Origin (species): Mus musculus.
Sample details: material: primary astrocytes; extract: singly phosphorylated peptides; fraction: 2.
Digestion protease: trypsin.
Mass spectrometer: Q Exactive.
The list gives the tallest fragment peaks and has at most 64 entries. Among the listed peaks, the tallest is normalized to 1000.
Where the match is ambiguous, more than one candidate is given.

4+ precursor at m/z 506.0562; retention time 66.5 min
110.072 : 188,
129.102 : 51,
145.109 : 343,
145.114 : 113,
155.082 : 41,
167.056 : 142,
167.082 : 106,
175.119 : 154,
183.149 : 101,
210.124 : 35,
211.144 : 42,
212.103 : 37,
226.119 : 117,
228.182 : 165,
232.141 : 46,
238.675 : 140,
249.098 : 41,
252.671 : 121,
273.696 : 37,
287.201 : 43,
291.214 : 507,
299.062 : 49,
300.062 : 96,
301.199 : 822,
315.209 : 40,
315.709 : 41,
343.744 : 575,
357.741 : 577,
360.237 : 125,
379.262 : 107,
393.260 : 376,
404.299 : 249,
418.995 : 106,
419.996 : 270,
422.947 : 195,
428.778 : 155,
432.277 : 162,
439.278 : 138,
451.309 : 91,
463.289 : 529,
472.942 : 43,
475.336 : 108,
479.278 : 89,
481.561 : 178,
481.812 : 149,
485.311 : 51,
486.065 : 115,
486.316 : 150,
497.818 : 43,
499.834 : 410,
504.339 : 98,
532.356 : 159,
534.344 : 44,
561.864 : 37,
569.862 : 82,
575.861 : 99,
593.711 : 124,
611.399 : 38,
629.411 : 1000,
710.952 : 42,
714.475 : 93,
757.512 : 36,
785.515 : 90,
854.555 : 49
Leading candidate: [+144.1021]-SK[+144.1021]PLAAS[+79.9663]PK[+144.1021]PGALK[+144.1021] (prob. 99%)
Molecular formula: C78[13C]12H158N21[15N]4O24P
Organism: Mus musculus
Neutral mass: 2020.196 Da
Stretches of unproven order: none
Annotated peaks: 291.21 is y1, 404.30 is y2, 475.34 is y3, 532.36 is y4, 629.41 is y5, 315.21 is y5++, 451.31 is y6++, 499.83 is y7++, 232.14 is b1, 504.34 is b2, 252.67 is b2++, 301.20 is b3++, 714.48 is b4, 357.74 is b4++, 785.52 is b5, 393.26 is b5++, 428.78 is b6++, 534.34 is y8-H3PO4++, 569.86 is y9-H3PO4++, 463.29 is b7-H3PO4++, 757.51 is a5, 481.56 is prec-H3PO4++++, 155.08 is int. PG, 183.15 is int. PL-CO, 211.14 is int. PL, 226.12 is int. PGA, 145.11 is intact tag, 481.81 is prec-H3PO4++++ M+1